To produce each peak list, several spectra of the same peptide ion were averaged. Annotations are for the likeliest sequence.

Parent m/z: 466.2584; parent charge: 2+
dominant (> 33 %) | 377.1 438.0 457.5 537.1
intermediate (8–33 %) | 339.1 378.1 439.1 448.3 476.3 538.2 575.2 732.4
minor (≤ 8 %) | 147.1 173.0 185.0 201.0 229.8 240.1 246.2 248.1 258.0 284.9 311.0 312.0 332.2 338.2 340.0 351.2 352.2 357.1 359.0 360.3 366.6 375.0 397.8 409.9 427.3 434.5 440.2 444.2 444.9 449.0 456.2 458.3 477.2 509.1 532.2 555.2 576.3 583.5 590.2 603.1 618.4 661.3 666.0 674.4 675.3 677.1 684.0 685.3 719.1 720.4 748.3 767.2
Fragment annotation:
| m/z | ion |
|---|---|
| 248.1 | y2+ +TK |
| 377.1 | y3+ +E |
| 476.3 | y4+ +V |
| 575.2 | y5+ +V |
| 674.4 | y6+ +V |
| 258.0 | b2+ +EQ |
| 456.2 | b4+ +VV |
| 240.1 | b2-H2O+ |
| 339.1 | b3-H2O+ |
| 457.5 | precursor-H2O++ |
| 378.1 | y3+ isotope |
| 477.2 | y4+ isotope |
| 576.3 | y5+ isotope |
| 675.3 | y6+ isotope |
Sequences that fit:
* EQVVVETK (almost certain)
Formula: C40H70N10O15 | Explained intensity: 46% | Bond coverage: 5 of 7 | Order not shown by the fragments: E1-Q2, T7-K8

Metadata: Organism(s): Escherichia coli. The fragmentation method was CID. Low-resolution MS/MS; allow 0.5 m/z on fragment masses.